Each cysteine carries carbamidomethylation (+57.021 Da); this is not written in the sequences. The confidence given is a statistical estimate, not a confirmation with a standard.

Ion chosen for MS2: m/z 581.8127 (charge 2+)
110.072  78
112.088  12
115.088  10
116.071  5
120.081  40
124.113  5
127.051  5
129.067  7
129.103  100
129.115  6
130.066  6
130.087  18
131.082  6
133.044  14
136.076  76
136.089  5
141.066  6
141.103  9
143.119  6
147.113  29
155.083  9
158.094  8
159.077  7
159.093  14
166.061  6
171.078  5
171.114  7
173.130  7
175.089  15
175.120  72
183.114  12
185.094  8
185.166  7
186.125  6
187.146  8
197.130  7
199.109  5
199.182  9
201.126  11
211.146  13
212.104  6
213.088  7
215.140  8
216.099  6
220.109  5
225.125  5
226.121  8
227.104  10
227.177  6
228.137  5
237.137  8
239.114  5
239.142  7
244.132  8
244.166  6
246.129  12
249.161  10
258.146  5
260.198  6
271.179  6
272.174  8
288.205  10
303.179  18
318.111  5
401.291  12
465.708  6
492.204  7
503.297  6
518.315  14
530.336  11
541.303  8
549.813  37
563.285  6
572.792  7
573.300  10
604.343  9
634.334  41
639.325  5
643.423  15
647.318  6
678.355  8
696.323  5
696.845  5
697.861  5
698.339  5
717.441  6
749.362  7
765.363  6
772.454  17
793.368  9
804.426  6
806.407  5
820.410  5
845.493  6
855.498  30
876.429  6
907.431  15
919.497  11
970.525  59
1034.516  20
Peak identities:
175.120 → y1 +R
288.205 → y2 +L
401.291 → y3 +L
530.336 → y4 +E
643.423 → y5 +L
772.454 → y6 +E
919.497 → y7 +M(ox)
1034.516 → y8 +D
244.132 → b2 +KD
158.094 → y1-17
271.179 → y2-17
855.498 → y7-64
970.525 → y8-64
226.121 → b2-18
227.104 → b2-17
698.339 → b6-64
549.813 → prec-64^2
573.300 → prec-17^2
112.088 → R-17 immonium
129.115 → R immonium
Shortlist:
1. KDM(ox)ELELLR, 99%
Formula: C49H87N13O17S
Calculated monoisotopic mass: 1161.6064 Da
Cleavages seen: 8 of 8
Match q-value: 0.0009
Source protein: Laminin subunit beta-3 (LAMB3, Q13751)
Position in protein: 1127-1135
Organism: Homo sapiens
Observed mass: 1161.611 Da
Peptide ends: one end was not made by the enzyme
Residues whose order the peaks leave open: none

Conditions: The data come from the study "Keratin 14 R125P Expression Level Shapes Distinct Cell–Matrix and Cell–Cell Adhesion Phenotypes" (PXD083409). The sample material stems from Homo sapiens. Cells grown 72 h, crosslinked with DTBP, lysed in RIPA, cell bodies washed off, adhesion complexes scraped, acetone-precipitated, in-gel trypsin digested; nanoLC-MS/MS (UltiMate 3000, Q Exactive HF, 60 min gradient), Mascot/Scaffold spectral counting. Sample details: material: integrin adhesion complexes from keratinocytes; time: 72 h culture; extract: DTBP-crosslinked integrin adhesion complex isolation, in-gel trypsin digestion. The digest was prepared with trypsin. Note that the instrument was Q Exactive HF.